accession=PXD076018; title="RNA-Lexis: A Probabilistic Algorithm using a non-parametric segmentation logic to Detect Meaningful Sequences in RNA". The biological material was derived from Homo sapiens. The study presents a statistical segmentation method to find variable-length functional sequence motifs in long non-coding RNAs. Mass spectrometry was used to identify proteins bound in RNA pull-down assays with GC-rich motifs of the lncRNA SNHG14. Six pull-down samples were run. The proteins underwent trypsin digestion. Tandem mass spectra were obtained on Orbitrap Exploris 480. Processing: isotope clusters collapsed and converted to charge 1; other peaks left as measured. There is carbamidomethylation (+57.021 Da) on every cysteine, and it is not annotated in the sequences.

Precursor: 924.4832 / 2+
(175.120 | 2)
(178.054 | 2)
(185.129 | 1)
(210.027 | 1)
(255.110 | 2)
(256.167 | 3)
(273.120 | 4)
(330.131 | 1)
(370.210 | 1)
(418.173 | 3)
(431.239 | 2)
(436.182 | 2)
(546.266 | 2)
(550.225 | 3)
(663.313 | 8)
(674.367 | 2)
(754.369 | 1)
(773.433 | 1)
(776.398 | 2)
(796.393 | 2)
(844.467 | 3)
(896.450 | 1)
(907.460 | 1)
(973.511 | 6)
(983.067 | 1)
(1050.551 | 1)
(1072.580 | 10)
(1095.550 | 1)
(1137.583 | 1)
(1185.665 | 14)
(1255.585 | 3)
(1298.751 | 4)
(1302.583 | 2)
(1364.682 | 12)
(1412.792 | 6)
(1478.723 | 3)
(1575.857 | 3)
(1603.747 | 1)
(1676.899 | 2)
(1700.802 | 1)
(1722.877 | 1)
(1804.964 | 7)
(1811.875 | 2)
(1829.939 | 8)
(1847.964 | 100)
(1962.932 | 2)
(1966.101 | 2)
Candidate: [Carbamyl]-GATYNIVVEALKDQQR
Estimated confidence: 60%
Other possibilities: [Carbamyl]-GATYNVIVEALKDQQR (prob. 10%); something else (prob. 30%)
The order of two neighbouring residues is in doubt.
Observed mass: 1846.952 Da
What each peak is (first sequence):
ion	m/z
y1	175.120
b3-H2O	255.110
b3	273.120
b4-H2O	418.173
y3	431.239
b4	436.182
y4	546.266
b5	550.225
b6	663.313
y5	674.367
y10	1185.665
y11	1298.751
y12	1412.792
y13	1575.857
y14	1676.899
parent	1847.964